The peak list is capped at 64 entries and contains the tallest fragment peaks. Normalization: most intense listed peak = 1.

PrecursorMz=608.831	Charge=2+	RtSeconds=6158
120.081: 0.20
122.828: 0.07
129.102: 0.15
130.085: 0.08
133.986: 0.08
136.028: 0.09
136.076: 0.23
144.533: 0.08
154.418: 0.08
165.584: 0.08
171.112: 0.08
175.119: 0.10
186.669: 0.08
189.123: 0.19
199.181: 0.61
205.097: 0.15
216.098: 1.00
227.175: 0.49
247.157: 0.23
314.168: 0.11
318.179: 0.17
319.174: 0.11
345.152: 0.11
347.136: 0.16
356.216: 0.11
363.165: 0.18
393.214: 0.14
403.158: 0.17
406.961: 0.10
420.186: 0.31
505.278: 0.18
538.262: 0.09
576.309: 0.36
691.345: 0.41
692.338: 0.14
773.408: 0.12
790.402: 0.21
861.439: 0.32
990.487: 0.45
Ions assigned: 175.119 is y1, 319.174 is y3, 576.309 is y6, 691.345 is y7, 790.402 is y8, 861.439 is y9, 990.487 is y10, 227.175 is b2, 356.216 is b3, 199.181 is a2, 314.168 is int. LEA
Possible peptides:
* LLEAVDGTVGSR | 99%
Chemical formula: C51H89N15O19
Share of listed intensity explained: 41%
Backbone bonds with an ion: 7 of 11
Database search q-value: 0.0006

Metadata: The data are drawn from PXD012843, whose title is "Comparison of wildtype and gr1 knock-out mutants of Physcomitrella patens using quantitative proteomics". The sample was sourced from Physcomitrium patens. 15N metabolic labelling of protonema, mill homogenisation, SDS extraction, FASP tryptic digestion; nanoLC C18 50 cm gradient on Q Exactive Plus, positive mode, top-12 HCD data-dependent acquisition. Sample details: material: protonema; treatment: low light; mixed genotypes: wild type background (plastid roGFP2 sensor line) and gr1 knockout. Proteolytic enzyme: trypsin. Method used for fragmentation: HCD.